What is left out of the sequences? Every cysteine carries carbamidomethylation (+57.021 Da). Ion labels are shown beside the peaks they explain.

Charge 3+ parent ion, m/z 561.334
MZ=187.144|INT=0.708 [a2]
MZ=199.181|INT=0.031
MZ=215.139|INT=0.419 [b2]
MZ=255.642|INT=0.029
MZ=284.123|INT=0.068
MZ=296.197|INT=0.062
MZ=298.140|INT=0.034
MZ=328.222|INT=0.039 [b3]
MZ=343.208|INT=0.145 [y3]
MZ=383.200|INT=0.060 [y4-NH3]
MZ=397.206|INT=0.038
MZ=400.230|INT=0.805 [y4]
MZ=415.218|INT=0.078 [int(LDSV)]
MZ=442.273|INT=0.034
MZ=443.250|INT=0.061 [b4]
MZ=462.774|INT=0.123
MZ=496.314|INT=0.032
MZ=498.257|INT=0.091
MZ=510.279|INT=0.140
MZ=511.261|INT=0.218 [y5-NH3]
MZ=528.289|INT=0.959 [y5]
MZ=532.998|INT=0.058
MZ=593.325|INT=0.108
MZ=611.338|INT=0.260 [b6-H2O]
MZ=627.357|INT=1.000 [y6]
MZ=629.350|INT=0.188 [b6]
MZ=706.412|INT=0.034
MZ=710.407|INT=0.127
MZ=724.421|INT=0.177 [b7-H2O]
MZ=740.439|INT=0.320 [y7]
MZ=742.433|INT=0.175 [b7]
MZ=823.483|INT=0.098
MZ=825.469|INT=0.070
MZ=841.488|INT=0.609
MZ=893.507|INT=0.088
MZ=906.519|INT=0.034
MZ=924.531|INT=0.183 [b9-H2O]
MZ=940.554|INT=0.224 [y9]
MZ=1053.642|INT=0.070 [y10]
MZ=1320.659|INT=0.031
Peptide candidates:
1. TLLDSVLVTLVQGPAR - 99%
Calculated mass: 1680.9774 Da
Intensity explained: 76%
From protein: Fanconi anemia core complex-associated protein 100 (FAAP100, Q0VG06)
Position in protein: 134-149
Organism: Homo sapiens
Neutral mass: 1680.980 Da

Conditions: Sampled organism(s): Homo sapiens. Recorded for this sample: run type: fraction series; material: cell lysate tryptic digest; method: 2D SCX-RP UHPLC-MS/MS, long gradients; fraction: SCX 20 mM salt step. Fragmentation mode: HCD.